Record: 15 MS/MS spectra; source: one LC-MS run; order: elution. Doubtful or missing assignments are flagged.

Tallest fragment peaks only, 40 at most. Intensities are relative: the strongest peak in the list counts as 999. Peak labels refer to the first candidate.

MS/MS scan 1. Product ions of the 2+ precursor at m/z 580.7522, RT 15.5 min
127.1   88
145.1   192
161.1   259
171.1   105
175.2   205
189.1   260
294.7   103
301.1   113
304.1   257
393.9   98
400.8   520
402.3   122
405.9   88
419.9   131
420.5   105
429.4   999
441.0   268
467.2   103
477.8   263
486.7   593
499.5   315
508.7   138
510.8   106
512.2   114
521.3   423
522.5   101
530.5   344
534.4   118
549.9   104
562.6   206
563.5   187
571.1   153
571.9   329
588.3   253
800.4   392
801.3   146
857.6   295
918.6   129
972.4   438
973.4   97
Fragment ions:
175.2  y1 +R
588.3  y4 +FHE
800.4  y6 +PD
400.8  y6++
972.4  y8 +N(+0.98)G
486.7  y8++
530.5  y9++ +S
189.1  b2 +TS
521.3  y9-H2O++
171.1  b2-H2O
161.1  a2
304.1  b3 or y2
429.4  y7++ or b8++
571.9  p-H2O++
801.3  y6 isotope
973.4  y8 isotope
Best candidate: TSN(+0.98)GPDFHER
Estimated confidence: very strong
Intensity explained: 61%

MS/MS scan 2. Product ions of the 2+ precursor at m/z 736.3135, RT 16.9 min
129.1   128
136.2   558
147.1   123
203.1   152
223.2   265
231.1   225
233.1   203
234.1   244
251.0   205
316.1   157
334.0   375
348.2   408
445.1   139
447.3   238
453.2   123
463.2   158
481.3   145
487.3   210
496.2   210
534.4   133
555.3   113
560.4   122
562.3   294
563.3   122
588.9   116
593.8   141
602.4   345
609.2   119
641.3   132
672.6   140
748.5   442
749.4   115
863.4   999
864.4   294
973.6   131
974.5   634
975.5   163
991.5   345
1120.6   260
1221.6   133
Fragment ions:
147.1  y1 +K
234.1  y2 +S
348.2  y3 +N
447.3  y4 +V
562.3  y5 +D
748.5  y7 +GE
863.4  y8 +N(+0.98)
991.5  y9 +Q
496.2  y9++
1120.6  y10 +E
1221.6  y11 +T
251.0  b2 +YS
481.3  b4 +TE
609.2  b5 +Q
129.1  y1-H2O
974.5  y9-NH3
602.4  y11-H2O++
233.1  b2-H2O
334.0  b3-H2O
463.2  b4-H2O
223.2  a2
453.2  a4
563.3  y5 isotope
749.4  y7 isotope
864.4  y8 isotope
975.5  y9-NH3 isotope
Best candidate: YSTEQN(+0.98)GEDVNSK
Estimated confidence: strong
Intensity explained: 74%

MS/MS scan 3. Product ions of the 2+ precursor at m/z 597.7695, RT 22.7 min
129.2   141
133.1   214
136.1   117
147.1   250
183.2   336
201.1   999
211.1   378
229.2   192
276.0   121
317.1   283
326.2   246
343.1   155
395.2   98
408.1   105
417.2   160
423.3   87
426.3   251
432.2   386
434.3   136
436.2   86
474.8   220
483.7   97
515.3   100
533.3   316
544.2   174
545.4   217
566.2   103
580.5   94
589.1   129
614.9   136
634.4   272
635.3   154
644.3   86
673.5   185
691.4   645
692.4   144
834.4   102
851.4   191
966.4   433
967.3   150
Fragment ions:
147.1  y1 +K
432.2  y4 +N(+0.98)GI
533.3  y5 +T
634.4  y6 +T
691.4  y7 +G
851.4  y8 +C(+57.02)
426.3  y8++
966.4  y9 +D
483.7  y9++
229.2  b2 +EV
129.2  y1-H2O
515.3  y5-H2O
834.4  y8-NH3
211.1  b2-H2O
326.2  b3-H2O
644.3  b6-H2O
201.1  a2
692.4  y7 isotope
967.3  y9 isotope
Best candidate: EVDC(+57.02)GTTN(+0.98)GIK
Estimated confidence: very strong
Intensity explained: 62%

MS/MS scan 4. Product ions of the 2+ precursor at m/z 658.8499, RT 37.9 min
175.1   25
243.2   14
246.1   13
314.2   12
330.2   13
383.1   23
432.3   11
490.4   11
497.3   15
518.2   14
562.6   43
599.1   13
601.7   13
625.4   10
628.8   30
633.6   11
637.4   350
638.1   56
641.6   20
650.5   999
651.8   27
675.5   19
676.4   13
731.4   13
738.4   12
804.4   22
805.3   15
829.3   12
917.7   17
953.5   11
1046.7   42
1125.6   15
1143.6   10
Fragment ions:
175.1  y1 +R
804.4  y7
1046.7  y9 +EI
383.1  b3-NH3
805.3  y7 isotope
Best candidate: (+43.01)-AREIELSQTAR
Estimated confidence: strong
Intensity explained: 7%

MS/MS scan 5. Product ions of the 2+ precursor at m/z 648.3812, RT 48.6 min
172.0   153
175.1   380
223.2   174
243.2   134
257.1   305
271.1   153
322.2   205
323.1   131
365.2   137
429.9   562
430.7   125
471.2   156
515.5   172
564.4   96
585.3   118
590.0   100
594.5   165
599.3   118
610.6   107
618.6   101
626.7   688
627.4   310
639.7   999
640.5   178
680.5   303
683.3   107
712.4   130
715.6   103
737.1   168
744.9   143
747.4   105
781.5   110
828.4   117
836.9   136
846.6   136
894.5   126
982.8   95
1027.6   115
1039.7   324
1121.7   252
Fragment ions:
175.1  y1 +R
515.5  y4 +LVQ
715.6  y6 +TV
982.8  y9 +PVA
1039.7  y10 +G
257.1  b2 +(+43.01)-GR
781.5  b8
894.5  b9 +L
1121.7  b11 +VQ
564.4  b6-NH3
639.7  p-H2O++
Best candidate: (+43.01)-GRGPVATVLVQR
Estimated confidence: weak

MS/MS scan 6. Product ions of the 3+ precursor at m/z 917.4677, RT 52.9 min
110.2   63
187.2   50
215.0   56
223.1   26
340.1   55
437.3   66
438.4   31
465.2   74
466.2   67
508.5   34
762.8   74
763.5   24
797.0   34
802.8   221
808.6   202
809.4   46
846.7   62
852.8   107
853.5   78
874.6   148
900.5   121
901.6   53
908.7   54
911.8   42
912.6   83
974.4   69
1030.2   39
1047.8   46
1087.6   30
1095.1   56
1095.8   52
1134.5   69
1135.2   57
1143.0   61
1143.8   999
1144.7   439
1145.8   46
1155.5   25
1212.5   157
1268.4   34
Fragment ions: no assignments
Best candidate: none found

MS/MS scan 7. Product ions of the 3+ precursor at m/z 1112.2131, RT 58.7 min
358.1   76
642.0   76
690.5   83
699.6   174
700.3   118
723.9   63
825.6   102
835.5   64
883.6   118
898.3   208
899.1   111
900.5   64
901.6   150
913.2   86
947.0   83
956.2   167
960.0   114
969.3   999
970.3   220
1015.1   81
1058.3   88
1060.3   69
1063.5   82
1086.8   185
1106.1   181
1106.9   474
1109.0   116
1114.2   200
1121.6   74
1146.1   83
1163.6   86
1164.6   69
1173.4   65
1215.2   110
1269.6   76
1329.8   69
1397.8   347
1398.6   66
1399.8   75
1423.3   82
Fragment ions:
1163.6  y10
1397.8  y12 +PH
699.6  y12++
825.6  y14++ +HD
956.2  y16++ +FN
898.3  y23+++
969.3  b18++
1173.4  b22++
1063.5  b29+++
358.1  y3-H2O
947.0  y16-H2O++
960.0  b18-H2O++
1106.1  p-H2O+++
1164.6  y10 isotope
1398.6  y12 isotope
Best candidate: GVLGVTDRPNVSIDFNHDPHSSTFHLDQTK as its M+1 isotope
Estimated confidence: very weak
Not ruled out: GVLGVTDRPNVSIDFN(+0.98)HDPHSSTFHLDQTK [very weak]

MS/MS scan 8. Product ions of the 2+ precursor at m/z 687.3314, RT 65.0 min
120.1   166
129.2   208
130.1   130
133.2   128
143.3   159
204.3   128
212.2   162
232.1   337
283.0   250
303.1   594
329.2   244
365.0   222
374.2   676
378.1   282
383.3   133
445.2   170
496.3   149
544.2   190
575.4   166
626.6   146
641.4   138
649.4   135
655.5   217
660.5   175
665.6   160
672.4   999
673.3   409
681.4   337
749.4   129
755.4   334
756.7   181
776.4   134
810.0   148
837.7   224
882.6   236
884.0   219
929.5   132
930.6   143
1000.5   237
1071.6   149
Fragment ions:
365.0  y3 +SMK
575.4  y5 +PL
672.4  y6 +P
929.5  y8 +EQ
1000.5  y9 +A
1071.6  y10 +A
143.3  b1 +(+43.01)-V
303.1  b2 +C(+57.02)
374.2  b3 +A
445.2  b4 +A
129.2  y1-H2O
673.3  y6 isotope
Best candidate: (+43.01)-VC(+57.02)AAEQPPLSMK
Estimated confidence: strong
Intensity explained: 43%

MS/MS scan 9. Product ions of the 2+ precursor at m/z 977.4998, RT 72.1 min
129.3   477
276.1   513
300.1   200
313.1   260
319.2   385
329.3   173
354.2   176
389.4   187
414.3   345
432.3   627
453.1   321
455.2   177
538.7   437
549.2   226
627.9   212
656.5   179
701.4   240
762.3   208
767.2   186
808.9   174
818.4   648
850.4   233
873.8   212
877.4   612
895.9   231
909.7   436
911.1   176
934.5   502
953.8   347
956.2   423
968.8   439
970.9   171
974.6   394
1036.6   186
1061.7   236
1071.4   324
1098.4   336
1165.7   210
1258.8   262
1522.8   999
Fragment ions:
877.4  y7
549.2  y9++ +GY
1522.8  y14
818.4  y15++ +I
319.2  b2 +(+43.01)-FK
432.3  b3 +I
129.3  y1-H2O
414.3  b3-H2O
656.5  b6-NH3
762.3  y14++ or y6-H2O
968.8  p-H2O++
Best candidate: (+43.01)-FKIPSGAIGYPMTYTHK
Estimated confidence: very weak
Not ruled out: FK(+43.01)IPSGAIGYPMTYTHK [very weak]

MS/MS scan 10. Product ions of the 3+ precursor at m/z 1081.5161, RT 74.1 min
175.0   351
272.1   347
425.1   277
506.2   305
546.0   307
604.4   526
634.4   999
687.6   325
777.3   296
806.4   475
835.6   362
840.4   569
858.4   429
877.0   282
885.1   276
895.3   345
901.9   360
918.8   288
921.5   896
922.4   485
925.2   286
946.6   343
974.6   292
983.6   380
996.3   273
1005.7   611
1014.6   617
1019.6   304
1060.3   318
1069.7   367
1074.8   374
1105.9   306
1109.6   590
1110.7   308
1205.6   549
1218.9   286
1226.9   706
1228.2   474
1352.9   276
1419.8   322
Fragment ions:
175.0  y1 +R
634.4  y6
806.4  y8 +GD
921.5  y9 +D
1205.6  y12 +GNI
1226.9  y23++
1014.6  y28+++
946.6  b8
1109.6  b9 +Y
1218.9  b22++
922.4  y9 isotope
1110.7  b9 isotope
Best candidate: LSQDFAQRYPLVDGQGNFGNIDGDGPAAYR as its M+1 isotope
Estimated confidence: strong
Intensity explained: 40%

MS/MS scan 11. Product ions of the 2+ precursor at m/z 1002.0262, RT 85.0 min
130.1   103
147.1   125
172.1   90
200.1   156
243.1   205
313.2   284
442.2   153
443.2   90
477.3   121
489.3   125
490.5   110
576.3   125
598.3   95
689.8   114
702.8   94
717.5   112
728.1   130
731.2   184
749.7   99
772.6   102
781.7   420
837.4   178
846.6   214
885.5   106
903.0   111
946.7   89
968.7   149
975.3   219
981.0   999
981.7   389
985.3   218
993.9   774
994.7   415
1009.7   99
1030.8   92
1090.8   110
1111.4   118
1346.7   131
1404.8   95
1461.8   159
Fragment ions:
147.1  y1 +K
489.3  y4 +WGV
576.3  y5 +S
946.7  y8 +KIE
1346.7  y12
731.2  y14++ +GG
781.7  y15++ +T
200.1  b2 +(+43.01)-GV
313.2  b3 +I
442.2  b4 +E
130.1  y1-NH3
772.6  y15-H2O++
172.1  a2
993.9  p-NH3++
Best candidate: (+43.01)-GVIETGGGTIEKIESWGVK
Estimated confidence: strong
Intensity explained: 37%

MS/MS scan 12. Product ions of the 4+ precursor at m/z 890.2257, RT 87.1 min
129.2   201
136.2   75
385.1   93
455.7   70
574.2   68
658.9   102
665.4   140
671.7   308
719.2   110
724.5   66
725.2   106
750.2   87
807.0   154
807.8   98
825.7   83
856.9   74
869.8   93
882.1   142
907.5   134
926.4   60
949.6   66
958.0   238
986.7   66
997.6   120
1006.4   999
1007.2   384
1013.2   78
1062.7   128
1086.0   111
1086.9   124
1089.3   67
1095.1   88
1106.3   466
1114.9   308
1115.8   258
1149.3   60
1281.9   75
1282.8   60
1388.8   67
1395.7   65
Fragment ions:
750.2  y14++
807.0  y15++ +N
856.9  y16++ +V
907.5  y17++ +T
958.0  y18++ +T
1006.4  y19++ +P
1086.0  y20++ +C(+57.02)
724.5  y20+++
1114.9  y21++ +G
1106.3  y31+++
1086.9  b20++
997.6  y19-NH3++ or y19-H2O++
136.2  immonium Y
Best candidate: LKPPFPANMGLYGC(+57.02)PTTVNNVESIAVAGTILRR as its M+1 isotope
Estimated confidence: moderate
Not ruled out: LKPPFPANMGLYGC(+57.02)PTTVN(+0.98)NVESIAVAGTILRR [very weak]

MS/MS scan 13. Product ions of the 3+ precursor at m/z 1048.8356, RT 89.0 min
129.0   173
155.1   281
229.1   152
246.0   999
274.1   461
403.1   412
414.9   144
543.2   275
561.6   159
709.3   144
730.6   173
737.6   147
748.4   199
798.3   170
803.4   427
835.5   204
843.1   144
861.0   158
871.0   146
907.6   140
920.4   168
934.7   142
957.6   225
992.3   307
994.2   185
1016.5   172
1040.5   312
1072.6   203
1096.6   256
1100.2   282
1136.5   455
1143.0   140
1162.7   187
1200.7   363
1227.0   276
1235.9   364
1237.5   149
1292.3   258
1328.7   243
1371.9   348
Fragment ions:
835.5  y8
1162.7  y11 +DLV
803.4  y15++
1143.0  y21++
1200.7  y22++ +N(+0.98)
1235.9  y23++ +A
1371.9  y26++ +SAI
274.1  b2 +C(+57.02)L
403.1  b3 +E
992.3  b18++
737.6  y14-H2O++
543.2  b5-H2O
1040.5  b19-H2O++
246.0  a2
934.7  y9 or b17++
Best candidate: C(+57.02)LESAIAN(+0.98)AENNHDLDVDDLVVSQAFVGK
Estimated confidence: weak
Not ruled out: C(+57.02)LESAIANAENNHDLDVDDLVVSQAFVGK as its M+1 isotope [very weak]; C(+57.02)LESAIANAEN(+0.98)NHDLDVDDLVVSQAFVGK [very weak]; C(+57.02)LESAIANAENN(+0.98)HDLDVDDLVVSQAFVGK [very weak]

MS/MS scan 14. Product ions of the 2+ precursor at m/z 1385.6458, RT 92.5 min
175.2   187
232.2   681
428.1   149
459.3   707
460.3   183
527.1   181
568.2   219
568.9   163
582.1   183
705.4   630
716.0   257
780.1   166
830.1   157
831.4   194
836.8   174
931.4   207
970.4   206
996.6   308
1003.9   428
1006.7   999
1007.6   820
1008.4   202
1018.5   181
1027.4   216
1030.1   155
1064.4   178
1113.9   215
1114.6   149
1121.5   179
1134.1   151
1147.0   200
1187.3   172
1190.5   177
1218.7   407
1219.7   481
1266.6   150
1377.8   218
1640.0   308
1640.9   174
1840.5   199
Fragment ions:
175.2  y1 +R
232.2  y2 +G
459.3  y4 +NI
705.4  y6 +FV
1006.7  y9 +PGF
1121.5  y10 +D
1218.7  y11 +P
1640.0  y14 +YEE
931.4  b9
1114.6  b11-NH3
1266.6  a12
460.3  y4 isotope
1640.9  y14 isotope
Best candidate: LGTDQAQ(+0.98)DTTVYEEPDPGFFVNIGR
Estimated confidence: moderate
Not ruled out: LGTDQ(+0.98)AQDTTVYEEPDPGFFVNIGR [very weak]

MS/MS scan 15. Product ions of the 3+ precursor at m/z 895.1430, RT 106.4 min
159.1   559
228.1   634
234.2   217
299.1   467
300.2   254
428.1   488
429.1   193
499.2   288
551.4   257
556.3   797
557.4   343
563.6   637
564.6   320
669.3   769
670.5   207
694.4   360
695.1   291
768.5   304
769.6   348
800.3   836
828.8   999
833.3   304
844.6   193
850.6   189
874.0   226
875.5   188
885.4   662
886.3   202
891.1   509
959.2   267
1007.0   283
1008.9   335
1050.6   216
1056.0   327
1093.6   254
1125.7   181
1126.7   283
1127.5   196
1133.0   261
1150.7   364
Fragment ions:
234.2  y2 +SK
694.4  y14++
800.3  y16++ +PN
828.8  y17++ +G
885.4  y18++ +I
228.1  b2 +(+43.01)-AL
299.1  b3 +A
428.1  b4 +E
499.2  b5 +A
556.3  b6 +G
669.3  b7 +I
768.5  b8 +V
844.6  b18-H2O++
429.1  b4 isotope
557.4  b6 isotope
670.5  b7 isotope
Best candidate: (+43.01)-ALAEAGIVFIGPNPGAIAAMGDKIESK
Estimated confidence: weak

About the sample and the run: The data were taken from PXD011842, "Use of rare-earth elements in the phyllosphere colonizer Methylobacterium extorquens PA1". Sample source (organism): Methylorubrum extorquens PA1. Peptides were produced with trypsin as the protease. Spectra were acquired by HCD fragmentation; the instrument was Orbitrap Fusion. Fragments were measured at unit resolution, so match them within 0.5 m/z.